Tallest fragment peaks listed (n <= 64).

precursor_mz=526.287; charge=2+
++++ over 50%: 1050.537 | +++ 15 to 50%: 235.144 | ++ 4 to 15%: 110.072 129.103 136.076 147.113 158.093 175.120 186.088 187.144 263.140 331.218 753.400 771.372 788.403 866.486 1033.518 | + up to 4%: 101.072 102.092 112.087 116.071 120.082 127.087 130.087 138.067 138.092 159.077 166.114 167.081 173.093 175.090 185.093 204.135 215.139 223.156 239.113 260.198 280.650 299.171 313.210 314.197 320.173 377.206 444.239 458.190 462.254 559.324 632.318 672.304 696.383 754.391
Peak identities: y1 = 175.120, y5 = 559.324, y6 = 696.383, y7 = 753.400, y7(2+) = 377.206, y8 = 866.486, b2 = 186.088, b3 = 299.171, a2 = 158.093, imm H = 110.072, imm R-NH3 = 112.087
Proposed sequence: NALGHLDGVR (prob. 50%) or NALGHIDGVR (prob. 50%)
Observed mass: 1050.559 Da

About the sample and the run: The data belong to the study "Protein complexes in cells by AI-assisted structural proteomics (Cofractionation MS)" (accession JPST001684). Sample organism: Bacillus subtilis subsp. subtilis str. 168. Conditions of this sample: strain: 168. Proteolysis: trypsin. Instrument used: Q Exactive.